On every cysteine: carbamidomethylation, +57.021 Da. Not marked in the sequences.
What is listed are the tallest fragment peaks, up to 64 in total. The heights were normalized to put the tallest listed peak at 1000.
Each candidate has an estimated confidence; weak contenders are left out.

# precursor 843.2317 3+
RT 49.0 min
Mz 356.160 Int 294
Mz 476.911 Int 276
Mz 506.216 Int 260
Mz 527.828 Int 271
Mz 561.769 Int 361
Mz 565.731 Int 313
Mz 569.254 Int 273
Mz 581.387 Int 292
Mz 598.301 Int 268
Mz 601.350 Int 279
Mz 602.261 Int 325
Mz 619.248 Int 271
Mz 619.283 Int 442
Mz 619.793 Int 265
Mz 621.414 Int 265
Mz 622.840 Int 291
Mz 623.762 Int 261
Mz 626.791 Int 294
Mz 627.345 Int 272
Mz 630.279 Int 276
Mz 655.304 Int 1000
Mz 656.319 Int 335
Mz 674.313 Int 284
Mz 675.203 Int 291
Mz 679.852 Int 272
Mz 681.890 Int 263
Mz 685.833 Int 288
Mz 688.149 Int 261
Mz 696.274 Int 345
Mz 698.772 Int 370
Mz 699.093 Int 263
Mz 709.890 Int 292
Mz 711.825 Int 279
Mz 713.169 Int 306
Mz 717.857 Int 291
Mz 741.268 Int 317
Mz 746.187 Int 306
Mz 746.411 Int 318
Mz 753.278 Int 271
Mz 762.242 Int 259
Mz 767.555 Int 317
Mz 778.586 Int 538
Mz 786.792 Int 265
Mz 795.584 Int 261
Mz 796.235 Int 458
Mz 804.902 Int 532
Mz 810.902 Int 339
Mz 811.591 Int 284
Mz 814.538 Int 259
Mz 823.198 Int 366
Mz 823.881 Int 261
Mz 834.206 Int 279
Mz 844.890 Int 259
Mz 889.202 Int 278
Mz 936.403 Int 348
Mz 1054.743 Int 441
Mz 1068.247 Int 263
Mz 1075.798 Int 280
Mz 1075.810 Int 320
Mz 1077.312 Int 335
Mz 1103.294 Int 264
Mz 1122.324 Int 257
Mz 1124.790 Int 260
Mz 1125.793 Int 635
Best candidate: no peptide assigned
Observed mass: 2526.673 Da

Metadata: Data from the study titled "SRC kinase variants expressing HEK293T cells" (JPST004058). Sample: Homo sapiens. The sample: strain: HEK293T; material: cell lysate; extract: TiO2 phosphopeptide enrichment. Enzyme: trypsin.